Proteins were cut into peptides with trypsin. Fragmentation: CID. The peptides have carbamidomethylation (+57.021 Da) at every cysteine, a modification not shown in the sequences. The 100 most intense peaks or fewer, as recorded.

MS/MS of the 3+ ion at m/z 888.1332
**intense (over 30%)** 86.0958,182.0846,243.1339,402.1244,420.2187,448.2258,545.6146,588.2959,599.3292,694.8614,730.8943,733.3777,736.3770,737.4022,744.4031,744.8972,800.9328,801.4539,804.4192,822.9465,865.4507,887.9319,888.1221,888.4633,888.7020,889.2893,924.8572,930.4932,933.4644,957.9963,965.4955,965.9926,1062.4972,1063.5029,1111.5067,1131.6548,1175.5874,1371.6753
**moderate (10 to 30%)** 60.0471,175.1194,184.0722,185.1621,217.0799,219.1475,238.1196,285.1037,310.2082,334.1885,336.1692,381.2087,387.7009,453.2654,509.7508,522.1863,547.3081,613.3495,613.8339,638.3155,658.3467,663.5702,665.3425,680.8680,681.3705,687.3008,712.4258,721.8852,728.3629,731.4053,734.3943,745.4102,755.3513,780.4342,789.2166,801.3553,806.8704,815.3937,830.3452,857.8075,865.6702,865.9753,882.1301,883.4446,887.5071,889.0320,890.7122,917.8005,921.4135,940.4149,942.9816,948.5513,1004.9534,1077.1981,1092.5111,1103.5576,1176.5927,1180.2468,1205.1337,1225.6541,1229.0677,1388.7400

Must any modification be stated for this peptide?
Modifications to report: none.

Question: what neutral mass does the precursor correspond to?
The m/z less the proton mass (1.00728), all multiplied by 3, is 2661.378 Da.

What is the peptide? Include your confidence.
DKLLELHVNYYVLEEAWCIVR
Confidence: 0.99
Not ruled out: none close

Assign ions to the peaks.
y1 = 175.1194 | y4 = 547.3081 | y5 = 733.3777 | y6 = 804.4192 | y7 = 933.4644 | y8 = 1062.4972 | y9 = 1175.5874 | y9++ = 588.2959 | b5 = 599.3292 | b6 = 712.4258 | b8 = 948.5513 | b10 = 1225.6541 | b11 = 1388.7400 | b11++ = 694.8614 | b12++ = 744.4031 | b13++ = 800.9328 | b14++ = 865.4507 | b16++ = 965.4955 | b4-NH3 = 453.2654 | b11-NH3 = 1371.6753 | precursor-H2O+++ = 882.1301 | precursor+++ = 888.1221 | imm L/I = 86.0958 | precursor+++ M+1 = 888.4633 | b16++ M+1 = 965.9926 | y8 M+1 = 1063.5029 | y9 M+1 = 1176.5927

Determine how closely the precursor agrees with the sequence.
The deviation from the calculated m/z of 888.1281 is +5.7 ppm.